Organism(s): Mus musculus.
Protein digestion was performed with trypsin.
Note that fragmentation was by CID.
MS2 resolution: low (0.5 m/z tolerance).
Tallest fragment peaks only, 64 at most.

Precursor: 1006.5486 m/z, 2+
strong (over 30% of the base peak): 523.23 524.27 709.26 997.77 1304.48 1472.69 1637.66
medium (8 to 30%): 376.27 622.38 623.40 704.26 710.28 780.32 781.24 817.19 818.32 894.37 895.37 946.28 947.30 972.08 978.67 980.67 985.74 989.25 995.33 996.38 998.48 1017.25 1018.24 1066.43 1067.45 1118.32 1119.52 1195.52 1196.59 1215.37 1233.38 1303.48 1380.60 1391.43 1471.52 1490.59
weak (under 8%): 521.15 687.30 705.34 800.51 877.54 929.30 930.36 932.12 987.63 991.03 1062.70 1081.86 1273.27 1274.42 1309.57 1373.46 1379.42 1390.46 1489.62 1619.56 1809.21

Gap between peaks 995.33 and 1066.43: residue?
The gap comes to 71.10. The residue that fits is alanine (A), residue mass 71.04.

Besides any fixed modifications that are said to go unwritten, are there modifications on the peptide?
Yes. Mods: a TMT 6/10/11-plex tag on K16.

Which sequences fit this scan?
NEYLLALEATNASVFK(tmt), 99%

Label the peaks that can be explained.
376.27 → y1
523.23 → y2
622.38 → y3
709.26 → y4
780.32 → y5
894.37 → y6
995.33 → y7
1066.43 → y8
1195.52 → y9
704.26 → b6
817.19 → b7
946.28 → b8
1017.25 → b9
1118.32 → b10
1303.48 → b12
1390.46 → b13
1489.62 → b14
687.30 → b6-NH3
929.30 → b8-NH3
1215.37 → b11-NH3
1373.46 → b13-NH3
1471.52 → b14-H2O
1619.56 → b15-NH3
997.77 → precursor-H2O^2
524.27 → y2 iso1
623.40 → y3 iso1
705.34 → b6 iso1

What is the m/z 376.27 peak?
m/z 376.27, ion y1, the last residue (K), charge 1+.

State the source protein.
SLIT-ROBO Rho GTPase-activating protein 2 (Srgap2, Q91Z67), residues 251 to 266.

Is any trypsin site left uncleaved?
The peptide contains none.